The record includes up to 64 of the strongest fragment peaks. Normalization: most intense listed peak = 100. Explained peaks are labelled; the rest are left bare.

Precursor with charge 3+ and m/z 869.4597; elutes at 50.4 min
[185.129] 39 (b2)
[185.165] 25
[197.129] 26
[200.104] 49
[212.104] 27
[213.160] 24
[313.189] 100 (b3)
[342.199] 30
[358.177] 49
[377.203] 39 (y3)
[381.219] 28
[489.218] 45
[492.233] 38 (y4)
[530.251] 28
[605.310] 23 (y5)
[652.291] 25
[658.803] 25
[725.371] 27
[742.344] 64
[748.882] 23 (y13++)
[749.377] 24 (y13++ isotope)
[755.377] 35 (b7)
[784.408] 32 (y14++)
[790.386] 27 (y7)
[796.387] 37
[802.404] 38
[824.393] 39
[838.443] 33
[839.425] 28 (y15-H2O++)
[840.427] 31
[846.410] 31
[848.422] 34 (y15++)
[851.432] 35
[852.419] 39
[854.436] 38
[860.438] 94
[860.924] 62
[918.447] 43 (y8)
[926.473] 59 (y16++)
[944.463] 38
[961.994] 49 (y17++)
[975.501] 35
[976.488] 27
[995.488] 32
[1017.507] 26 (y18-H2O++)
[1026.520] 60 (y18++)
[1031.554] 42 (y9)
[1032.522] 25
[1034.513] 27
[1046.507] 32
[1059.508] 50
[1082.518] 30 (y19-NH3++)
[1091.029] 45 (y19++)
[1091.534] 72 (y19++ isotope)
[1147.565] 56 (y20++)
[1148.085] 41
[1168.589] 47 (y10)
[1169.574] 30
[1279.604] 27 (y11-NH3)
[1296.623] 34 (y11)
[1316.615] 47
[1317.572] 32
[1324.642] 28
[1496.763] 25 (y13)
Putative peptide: LAQLEEAK[+27.9949]QASIQHIQNAIDTEK
Conf.: 90%
PTMs: formylation on K8
Formula: C111H184N32O40
Precursor error: +8.6 ppm
Share of listed intensity explained: 43%
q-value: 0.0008
Protein match: ATP synthase peripheral stalk subunit b, mitochondrial (ATP5PB, P24539)
Residues: 132-154
Species: Homo sapiens
Measured neutral mass: 2605.357 Da
Order taken from the database: L1-A2, S11-I12, N17-A18, T21-K23

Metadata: Sample organism: Homo sapiens. The sample: material: kidney biopsy, formalin-fixed paraffin-embedded; clinical group: focal segmental glomerulosclerosis (children). Proteins were digested with trypsin. The measurements used Q Exactive HF as the mass spectrometer and HCD for fragmentation.